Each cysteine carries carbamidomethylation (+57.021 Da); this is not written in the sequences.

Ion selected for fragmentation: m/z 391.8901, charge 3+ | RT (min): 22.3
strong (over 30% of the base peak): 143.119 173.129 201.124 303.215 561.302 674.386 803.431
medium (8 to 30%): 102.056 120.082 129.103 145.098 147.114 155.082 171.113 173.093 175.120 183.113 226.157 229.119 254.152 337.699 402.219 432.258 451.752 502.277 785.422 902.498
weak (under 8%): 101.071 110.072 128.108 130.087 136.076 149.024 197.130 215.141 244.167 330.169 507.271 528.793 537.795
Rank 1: VATVELEEKR - high
Calculated monoisotopic mass: 1172.6401 Da | Error: +7.1 ppm | Bonds covered: 9 of 9 | Observed mass: 1172.648 Da | Specificity: one end was not made by the enzyme | Residues the ladder does not order: none
Ion assignments:
mz,ion
803.431,y6
173.129,TV-CO internal
674.386,y5
561.302,y4
143.119,a2
201.124,TV internal
303.215,y2
175.120,y1
902.498,y7
171.113,b2
432.258,y3
254.152,b3-H2O
785.422,y6-H2O
451.752,y7++
173.093,AT internal
402.219,y6++
183.113,TV-H2O internal
229.119,VE internal
102.056,immonium E
502.277,y8++
155.082,AT-H2O internal
337.699,y5++
145.098,AT-CO internal
528.793,y9-H2O++
330.169,TVE internal
537.795,y9++
244.167,a3

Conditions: Instrument: Orbitrap Fusion ETD (fragmentation by HCD). The peptides are synthetic standards.